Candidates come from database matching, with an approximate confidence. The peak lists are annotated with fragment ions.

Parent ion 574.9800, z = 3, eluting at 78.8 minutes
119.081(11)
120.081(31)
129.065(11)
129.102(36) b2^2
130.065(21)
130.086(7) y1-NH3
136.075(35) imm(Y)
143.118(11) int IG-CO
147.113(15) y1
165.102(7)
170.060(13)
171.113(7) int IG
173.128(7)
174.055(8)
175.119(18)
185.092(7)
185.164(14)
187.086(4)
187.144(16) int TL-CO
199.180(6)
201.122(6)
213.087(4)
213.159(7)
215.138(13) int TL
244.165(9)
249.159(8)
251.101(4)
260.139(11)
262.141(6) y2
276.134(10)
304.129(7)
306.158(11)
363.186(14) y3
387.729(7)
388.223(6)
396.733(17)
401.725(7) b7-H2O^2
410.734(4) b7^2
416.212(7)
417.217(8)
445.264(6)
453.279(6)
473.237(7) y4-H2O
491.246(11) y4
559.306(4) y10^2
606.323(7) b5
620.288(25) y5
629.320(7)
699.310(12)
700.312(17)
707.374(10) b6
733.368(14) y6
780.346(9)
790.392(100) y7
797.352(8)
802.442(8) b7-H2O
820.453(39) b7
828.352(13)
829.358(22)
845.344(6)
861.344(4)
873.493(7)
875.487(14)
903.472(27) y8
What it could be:
1) KKEGYTLIGLEQTDK | 0.99
Modifications: none
Elemental formula: C76H127N19O26
Monoisotopic mass: 1721.9200 Da
Error: -1.0 ppm
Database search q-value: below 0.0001
Protein: tRNA (guanosine(18)-2'-O)-methyltransferase (TRM3, Q07527)
Position in protein: 1356-1370
Precursor neutral mass: 1721.918 Da
Residues the ladder does not order: E3-Y5

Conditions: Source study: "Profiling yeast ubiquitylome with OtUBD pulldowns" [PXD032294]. The sample was sourced from Saccharomyces cerevisiae. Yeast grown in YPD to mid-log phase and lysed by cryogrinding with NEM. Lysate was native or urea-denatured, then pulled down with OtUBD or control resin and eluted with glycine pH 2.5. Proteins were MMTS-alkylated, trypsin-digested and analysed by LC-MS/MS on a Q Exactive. Enzyme: trypsin. The spectra were recorded on Q Exactive.